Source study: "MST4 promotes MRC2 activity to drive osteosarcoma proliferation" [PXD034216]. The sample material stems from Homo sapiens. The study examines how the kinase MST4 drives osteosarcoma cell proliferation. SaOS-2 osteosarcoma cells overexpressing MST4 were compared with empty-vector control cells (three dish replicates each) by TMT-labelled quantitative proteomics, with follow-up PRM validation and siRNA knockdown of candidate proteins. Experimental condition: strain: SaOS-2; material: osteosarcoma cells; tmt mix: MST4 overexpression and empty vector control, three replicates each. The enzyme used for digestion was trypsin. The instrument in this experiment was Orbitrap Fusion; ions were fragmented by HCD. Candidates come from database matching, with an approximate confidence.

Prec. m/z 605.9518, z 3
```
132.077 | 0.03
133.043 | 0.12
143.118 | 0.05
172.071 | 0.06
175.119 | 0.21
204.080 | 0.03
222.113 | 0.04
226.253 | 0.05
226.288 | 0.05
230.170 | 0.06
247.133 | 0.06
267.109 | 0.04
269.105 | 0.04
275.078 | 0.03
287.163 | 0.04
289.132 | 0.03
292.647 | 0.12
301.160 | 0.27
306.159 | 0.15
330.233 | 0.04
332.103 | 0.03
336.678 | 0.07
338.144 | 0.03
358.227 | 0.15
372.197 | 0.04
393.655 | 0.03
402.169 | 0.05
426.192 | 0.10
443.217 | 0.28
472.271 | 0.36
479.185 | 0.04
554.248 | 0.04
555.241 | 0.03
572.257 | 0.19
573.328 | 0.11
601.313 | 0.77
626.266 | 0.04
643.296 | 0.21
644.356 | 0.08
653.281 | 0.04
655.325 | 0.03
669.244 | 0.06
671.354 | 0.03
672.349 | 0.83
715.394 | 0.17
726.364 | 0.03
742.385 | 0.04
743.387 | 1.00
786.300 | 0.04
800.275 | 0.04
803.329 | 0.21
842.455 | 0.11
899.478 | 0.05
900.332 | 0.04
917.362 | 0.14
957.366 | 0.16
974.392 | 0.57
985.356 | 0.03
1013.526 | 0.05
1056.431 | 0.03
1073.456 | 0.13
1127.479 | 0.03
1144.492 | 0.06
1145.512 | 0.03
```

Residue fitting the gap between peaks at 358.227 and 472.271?
The gap amounts to 114.044; the matching residue is asparagine (N) at residue mass 114.043.

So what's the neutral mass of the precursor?
1814.834 Da, found by subtracting 1.00728 from the m/z and multiplying the difference by 3.

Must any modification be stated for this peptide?
Yes, record a TMT 6/10/11-plex tag on the N-terminus and carbamidomethylation on C9.

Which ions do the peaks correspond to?
133.043 (immonium C(cam)), 172.071 (internal-GN), 175.119 (y1), 222.113 (y3²⁺), 230.170 (cleaved tag), 267.109 (internal-EH), 269.105 (internal-HM), 275.078 (internal-NC[Carbamidomethyl]), 289.132 (y2-NH3), 306.159 (y2), 330.233 (a1), 332.103 (internal-GNC[Carbamidomethyl]), 338.144 (internal-AEH), 358.227 (b1), 393.655 (y6-NH3²⁺), 402.169 (y6²⁺), 426.192 (y3-NH3), 443.217 (y3), 472.271 (b2), 479.185 (y8-NH3²⁺), 554.248 (y4-H2O), 572.257 (y4), 601.313 (b3), 626.266 (y5-NH3), 643.296 (y5), 644.356 (a4), 655.325 (b4-NH3), 672.349 (b4), 715.394 (a5), 726.364 (b5-NH3), 743.387 (b5), 786.300 (y6-NH3), 803.329 (y6), 842.455 (b6), 899.478 (b7), 917.362 (y7), 957.366 (y8-NH3), 974.392 (y8), 1013.526 (b8), 1056.431 (y9-NH3), 1073.456 (y9), 1127.479 (y10-NH3), 1144.492 (y10)

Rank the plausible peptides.
[TMT6plex]-QNEAAVGNC[Carbamidomethyl]AEHMR
Certainty: 99%

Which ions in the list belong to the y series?
y1, y2, y3, y4, y5, y6, y7, y8, y9 and y10.

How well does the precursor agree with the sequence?
By calculation the m/z is 605.9524, which means an error of -1.1 ppm.

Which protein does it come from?
Coiled-coil-helix-coiled-coil-helix domain-containing protein 5 (CHCHD5, Q9BSY4), residues 71 to 84.

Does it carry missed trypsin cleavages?
Zero missed sites.